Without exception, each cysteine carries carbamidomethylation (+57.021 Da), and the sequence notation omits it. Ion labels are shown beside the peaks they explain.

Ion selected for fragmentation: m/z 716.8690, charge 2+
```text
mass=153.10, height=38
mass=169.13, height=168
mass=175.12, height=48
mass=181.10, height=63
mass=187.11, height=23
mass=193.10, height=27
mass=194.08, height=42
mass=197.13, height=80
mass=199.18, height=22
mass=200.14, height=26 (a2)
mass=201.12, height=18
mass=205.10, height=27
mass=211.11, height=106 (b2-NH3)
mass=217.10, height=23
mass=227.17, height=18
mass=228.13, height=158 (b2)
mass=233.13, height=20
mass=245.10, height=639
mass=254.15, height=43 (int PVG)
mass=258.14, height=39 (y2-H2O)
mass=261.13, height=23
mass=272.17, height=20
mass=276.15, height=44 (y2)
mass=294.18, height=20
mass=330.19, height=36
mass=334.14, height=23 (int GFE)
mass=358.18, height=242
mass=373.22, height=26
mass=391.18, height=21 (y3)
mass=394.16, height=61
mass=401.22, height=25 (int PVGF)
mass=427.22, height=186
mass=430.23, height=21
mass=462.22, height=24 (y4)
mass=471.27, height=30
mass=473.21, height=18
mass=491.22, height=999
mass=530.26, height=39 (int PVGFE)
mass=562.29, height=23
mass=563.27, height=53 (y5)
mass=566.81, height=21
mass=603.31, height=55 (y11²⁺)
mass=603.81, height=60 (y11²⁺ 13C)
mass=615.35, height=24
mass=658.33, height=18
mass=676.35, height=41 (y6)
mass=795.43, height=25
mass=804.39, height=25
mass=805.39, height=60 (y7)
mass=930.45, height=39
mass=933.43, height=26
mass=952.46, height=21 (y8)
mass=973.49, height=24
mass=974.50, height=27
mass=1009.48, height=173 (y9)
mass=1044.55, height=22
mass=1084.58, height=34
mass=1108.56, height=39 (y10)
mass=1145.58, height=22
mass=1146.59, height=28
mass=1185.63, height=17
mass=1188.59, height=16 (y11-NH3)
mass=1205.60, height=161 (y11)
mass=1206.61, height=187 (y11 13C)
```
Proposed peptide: VQPVGFELTADEK
Posterior probability: 99%
Mods: none; Calculated monoisotopic mass: 1431.7246 Da; Explained intensity: 30%; Bond coverage: 10 of 12; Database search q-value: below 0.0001; Source protein: YNCE-like beta-propeller domain-containing protein (SPO1513, Q5LTA1); Protein's organism: Ruegeria pomeroyi

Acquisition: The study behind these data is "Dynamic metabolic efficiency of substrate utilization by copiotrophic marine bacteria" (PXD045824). Species in the dataset: Alteromonas macleodii and Ruegeria pomeroyi DSS-3. Recorded for this sample: strain: DSS-3; material: cells; medium: acetate. Digested with trypsin. Measured on Orbitrap Fusion.